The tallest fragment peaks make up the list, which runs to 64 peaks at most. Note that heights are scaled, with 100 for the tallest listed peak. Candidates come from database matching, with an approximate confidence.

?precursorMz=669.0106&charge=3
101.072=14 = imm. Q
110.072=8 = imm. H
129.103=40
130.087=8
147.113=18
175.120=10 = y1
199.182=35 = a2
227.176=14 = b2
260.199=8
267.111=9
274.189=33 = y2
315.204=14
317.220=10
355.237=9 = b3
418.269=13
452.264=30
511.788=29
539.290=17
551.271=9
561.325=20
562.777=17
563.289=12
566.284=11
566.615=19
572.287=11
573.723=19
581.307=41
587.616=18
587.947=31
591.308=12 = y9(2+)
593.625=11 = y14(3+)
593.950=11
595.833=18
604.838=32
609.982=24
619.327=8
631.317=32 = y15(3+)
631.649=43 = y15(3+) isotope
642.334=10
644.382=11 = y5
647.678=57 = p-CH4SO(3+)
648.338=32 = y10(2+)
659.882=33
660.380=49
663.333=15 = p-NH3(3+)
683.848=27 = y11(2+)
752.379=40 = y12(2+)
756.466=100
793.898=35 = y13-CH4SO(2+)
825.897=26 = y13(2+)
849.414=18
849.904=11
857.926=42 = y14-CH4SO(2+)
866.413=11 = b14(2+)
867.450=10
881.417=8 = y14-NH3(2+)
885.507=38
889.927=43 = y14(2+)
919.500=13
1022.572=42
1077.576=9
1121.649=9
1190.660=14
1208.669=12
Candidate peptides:
1. ILQM[Oxidation]HANHREDIQEVR (confident)
PTMs: oxidation on M4
Elemental formula: C83H137N29O27S
Calculated monoisotopic mass: 2003.9959 Da
Precursor mass error: +7.0 ppm
Cleavages seen: 10 of 15
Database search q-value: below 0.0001
Measured neutral mass: 2004.010 Da
Residues the ladder does not order: H8-D11, I12-E14
Further peaks fit a co-eluting peptide: KSVHEPLQTGLK, 2+, precursor 668.89. Ions: y1 147.113, y2 260.199, b3 315.204, y3 317.220, y4 418.269, b4 452.264, b5 581.307, y7 756.466, y8 885.507, b8 919.500, y9 1022.572, b10 1077.576, b11 1190.660, y11 1208.669

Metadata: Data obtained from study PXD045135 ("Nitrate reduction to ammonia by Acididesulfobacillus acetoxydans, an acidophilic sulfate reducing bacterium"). Sample species: Acididesulfobacillus acetoxydans. Acididesulfobacillus acetoxydans, an acidophilic sulfate reducer, was grown with nitrate or sulfate as electron acceptor to find enzymes of dissimilatory nitrate reduction to ammonium. Comparative proteomics of four biological replicates per condition was performed. Recorded for this sample: strain: DSM 29876; material: cells; medium: anoxic basal medium with glycerol and yeast extract; time: mid-exponential phase; treatment: sulfate as electron acceptor (20 mM sulfate). The peptides come from proteins digested with trypsin. Instrument = Orbitrap Exploris 480; fragmentation = HCD.